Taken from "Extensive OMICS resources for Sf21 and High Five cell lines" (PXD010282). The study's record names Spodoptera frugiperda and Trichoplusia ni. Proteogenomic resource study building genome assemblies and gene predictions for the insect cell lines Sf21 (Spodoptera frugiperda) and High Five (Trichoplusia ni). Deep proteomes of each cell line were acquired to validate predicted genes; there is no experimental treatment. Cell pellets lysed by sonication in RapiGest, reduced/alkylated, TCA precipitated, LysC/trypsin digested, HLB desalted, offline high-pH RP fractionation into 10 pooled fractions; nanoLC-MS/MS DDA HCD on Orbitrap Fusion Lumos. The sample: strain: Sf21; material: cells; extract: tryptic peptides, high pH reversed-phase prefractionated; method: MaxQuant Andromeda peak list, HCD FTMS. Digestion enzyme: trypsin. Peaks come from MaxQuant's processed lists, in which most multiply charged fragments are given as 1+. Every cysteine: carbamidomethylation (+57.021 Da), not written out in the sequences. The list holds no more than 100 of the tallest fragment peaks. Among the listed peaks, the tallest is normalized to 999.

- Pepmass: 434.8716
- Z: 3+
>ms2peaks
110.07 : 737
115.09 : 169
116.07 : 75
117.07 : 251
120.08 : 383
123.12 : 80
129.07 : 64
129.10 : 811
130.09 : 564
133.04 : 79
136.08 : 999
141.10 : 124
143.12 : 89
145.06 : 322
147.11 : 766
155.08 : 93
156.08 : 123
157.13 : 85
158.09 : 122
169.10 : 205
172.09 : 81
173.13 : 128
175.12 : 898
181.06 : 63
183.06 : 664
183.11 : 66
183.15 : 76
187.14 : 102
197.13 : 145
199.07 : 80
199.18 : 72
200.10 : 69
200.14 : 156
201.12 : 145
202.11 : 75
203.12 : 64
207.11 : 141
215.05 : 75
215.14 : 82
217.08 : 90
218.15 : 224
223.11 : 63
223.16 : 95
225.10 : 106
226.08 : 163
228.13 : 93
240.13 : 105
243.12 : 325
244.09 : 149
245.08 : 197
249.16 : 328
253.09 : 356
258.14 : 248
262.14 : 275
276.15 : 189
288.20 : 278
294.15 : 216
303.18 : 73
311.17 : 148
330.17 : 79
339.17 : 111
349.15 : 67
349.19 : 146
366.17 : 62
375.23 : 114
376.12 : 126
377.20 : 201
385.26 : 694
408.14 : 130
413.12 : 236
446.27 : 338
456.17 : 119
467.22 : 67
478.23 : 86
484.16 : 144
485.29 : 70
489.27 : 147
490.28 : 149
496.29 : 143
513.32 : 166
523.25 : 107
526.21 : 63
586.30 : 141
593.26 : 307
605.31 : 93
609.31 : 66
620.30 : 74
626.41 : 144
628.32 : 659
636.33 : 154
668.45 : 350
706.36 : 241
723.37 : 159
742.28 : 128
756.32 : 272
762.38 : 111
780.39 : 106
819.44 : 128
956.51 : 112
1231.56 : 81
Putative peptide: ACDHITDLTEK
Probability: 99%
Formula: C53H87N15O21S; Calculated monoisotopic mass: 1301.5922 Da; Explained intensity: 23%; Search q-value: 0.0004; Residues whose order the peaks leave open: C2-D3
Peak assignments: imm. H = 110.07; y1-H2O = 129.10; y1-NH3 = 130.09; imm. C(cam) = 133.04; y1 = 147.11; y2-H2O = 258.14; y2 = 276.15; y3 = 377.20; a4 = 456.17; b4 = 484.16; y4 = 490.28; y5 = 605.31; y6 = 706.36; y7 = 819.44; y8 = 956.51; y10 = 1231.56